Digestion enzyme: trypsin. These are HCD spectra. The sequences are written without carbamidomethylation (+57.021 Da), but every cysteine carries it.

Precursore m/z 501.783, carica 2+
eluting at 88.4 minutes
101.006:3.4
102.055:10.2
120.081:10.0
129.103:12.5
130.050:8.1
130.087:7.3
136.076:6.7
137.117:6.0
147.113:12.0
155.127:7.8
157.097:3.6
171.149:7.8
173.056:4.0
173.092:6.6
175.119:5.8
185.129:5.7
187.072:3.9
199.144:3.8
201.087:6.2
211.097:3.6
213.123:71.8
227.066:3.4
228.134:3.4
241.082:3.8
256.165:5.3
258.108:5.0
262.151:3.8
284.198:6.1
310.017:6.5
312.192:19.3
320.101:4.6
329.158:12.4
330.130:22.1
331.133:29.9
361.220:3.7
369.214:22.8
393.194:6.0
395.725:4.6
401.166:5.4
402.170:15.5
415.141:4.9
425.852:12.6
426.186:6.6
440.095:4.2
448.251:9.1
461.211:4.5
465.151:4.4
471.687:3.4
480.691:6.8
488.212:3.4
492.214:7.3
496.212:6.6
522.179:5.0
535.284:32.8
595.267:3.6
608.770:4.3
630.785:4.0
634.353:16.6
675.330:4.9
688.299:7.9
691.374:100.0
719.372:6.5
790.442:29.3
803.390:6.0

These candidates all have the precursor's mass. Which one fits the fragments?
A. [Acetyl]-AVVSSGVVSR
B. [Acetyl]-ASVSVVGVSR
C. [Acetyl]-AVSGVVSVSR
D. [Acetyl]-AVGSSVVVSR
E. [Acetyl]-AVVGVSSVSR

Best fit: E

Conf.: very strong
Labelled peaks: 175.119 (y1) | 262.151 (y2) | 361.220 (y3) | 448.251 (y4) | 535.284 (y5) | 634.353 (y6) | 691.374 (y7) | 790.442 (y8) | 395.725 (y8(2+)) | 213.123 (b2) | 312.192 (b3) | 369.214 (b4) | 185.129 (a2) | 284.198 (a3) | 129.103 (internal VG-28) | 157.097 (internal VG) | 171.149 (internal VV-28) | 199.144 (internal VV) | 256.165 (internal VVG)